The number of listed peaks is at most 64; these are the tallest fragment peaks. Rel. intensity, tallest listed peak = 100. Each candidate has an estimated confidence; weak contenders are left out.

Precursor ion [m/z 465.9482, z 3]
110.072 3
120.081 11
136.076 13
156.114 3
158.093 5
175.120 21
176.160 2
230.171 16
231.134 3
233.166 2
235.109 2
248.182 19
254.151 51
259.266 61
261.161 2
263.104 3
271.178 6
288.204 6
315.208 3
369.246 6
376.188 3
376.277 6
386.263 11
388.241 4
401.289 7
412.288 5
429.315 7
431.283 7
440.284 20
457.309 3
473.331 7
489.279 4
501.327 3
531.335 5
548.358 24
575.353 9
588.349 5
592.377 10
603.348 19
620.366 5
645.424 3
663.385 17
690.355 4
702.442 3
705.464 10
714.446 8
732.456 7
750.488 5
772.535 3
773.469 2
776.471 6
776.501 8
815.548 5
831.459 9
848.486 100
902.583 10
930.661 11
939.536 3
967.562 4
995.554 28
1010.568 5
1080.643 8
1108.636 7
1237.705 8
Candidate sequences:
- [TMT6plex]-RAYLDFLLR (0.99)
Modified residues: a TMT 6/10/11-plex tag on the N-terminus
Chemical formula: C63[13C]4H107N16[15N]O15
Theoretical neutral mass: 1394.8237 Da
Precursor error: -0.7 ppm
Intensity explained: 56%
Bonds covered: 8 of 8
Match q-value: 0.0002
Measured neutral mass: 1394.823 Da
Residues the ladder does not order: none
Interpreted peaks:
848.486	b5+
995.554	b6+
548.358	y4+
175.120	y1+
440.284	b2-NH3+
603.348	b3-NH3+
663.385	y5+
230.171	whole tag
136.076	Imm-Y
120.081	Imm-F
592.377	a3+
831.459	b5-NH3+
1080.643	a7+
401.289	y3+
1108.636	b7+
429.315	a2+
776.471	y6+
271.178	y2-NH3+
288.204	y2+
1010.568	y8+
158.093	y1-NH3+
531.335	y4-NH3+
967.562	a6+
489.279	b6-H2O++
939.536	y7+
263.104	internal DF
457.309	b2+
376.188	internal LDF
261.161	internal FL
235.109	internal AY
233.166	internal FL-CO

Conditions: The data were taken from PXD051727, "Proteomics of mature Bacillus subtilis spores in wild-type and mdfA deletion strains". Species of origin: Bacillus subtilis PY79. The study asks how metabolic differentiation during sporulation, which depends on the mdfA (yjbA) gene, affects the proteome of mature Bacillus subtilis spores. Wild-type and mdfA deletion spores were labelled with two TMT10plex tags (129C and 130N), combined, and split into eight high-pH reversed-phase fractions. Sample details: strain: PY79; material: mature spores; extract: high pH reversed-phase peptide fraction; fraction: 8. Protein digestion was performed with trypsin. Note that the instrument was Orbitrap Fusion.